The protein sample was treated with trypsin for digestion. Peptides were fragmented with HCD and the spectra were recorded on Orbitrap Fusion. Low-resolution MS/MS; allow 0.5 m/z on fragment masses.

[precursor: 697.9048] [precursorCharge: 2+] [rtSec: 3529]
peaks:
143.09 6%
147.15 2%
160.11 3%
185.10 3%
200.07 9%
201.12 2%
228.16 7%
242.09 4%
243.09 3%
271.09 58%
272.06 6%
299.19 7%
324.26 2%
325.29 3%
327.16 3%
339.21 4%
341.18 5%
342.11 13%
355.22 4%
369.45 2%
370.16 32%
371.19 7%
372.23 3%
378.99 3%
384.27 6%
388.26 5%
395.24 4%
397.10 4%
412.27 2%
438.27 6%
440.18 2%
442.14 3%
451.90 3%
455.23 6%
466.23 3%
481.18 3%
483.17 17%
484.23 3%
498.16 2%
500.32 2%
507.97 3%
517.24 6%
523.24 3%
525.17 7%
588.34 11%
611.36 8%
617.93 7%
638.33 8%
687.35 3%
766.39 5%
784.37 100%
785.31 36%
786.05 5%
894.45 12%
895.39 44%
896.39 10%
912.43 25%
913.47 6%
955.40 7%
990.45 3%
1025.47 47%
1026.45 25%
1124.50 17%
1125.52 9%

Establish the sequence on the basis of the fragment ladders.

From precursor m/z 697.9048 and charge 2+, the neutral mass comes to 1393.795 Da.

y ions, from the C-terminus, starting at water plus a proton (19.018):
y1 147.15: +128.13 = K/Q
y3 388.26: +241.11 = a gap that fits K/Q + L/I (order open)
y4 517.24: +128.98 = E
y5 588.34: +71.10 = A
y6 687.35: +99.01 = V
y7 784.37: +97.02 = P
y8 912.43: +128.06 = K/Q
y9 1025.47: +113.04 = L/I
y10 1124.50: +99.03 = V
The gap from the last y ion to the whole peptide (MH+) is 270.30, which corresponds to a gap that fits N + R (order open)

b series (read from the N-terminus; start 1.007, a proton):
b2 143.09: +142.08 = a mass that would fit A + A
b3 271.09: +128.00 = K/Q
b4 370.16: +99.07 = V
b5 483.17: +113.01 = L/I
b6 611.36: +128.19 = K/Q

Reading, N- to C-terminus: (142.08 Da)(K/Q)VL(K/Q)PVAE(241.11 Da)(K/Q) (unresolved stretches are given as masses). L = Leu or Ile.

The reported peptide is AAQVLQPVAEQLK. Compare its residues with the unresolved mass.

142.08 Da is AA, whose residues add up to 142.074.
241.11 Da is QL, whose residues add up to 241.143.
The peptide's calculated mass is 1393.793 Da.

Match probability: 99%
What each peak is: 147.15 y1 | 388.26 y3 | 517.24 y4 | 588.34 y5 | 687.35 y6 | 784.37 y7 | 912.43 y8 | 1025.47 y9 | 1124.50 y10 | 143.09 b2 | 271.09 b3 | 370.16 b4 | 483.17 b5 | 611.36 b6 | 242.09 y2-H2O | 766.39 y7-H2O | 894.45 y8-H2O | 895.39 y8-NH3 | 466.23 b5-NH3 | 990.45 b10-NH3 | 342.11 a4 | 455.23 a5 | 484.23 b5 13C | 785.31 y7 13C | 896.39 y8-NH3 13C | 913.47 y8 13C | 1026.45 y9 13C | 1125.52 y10 13C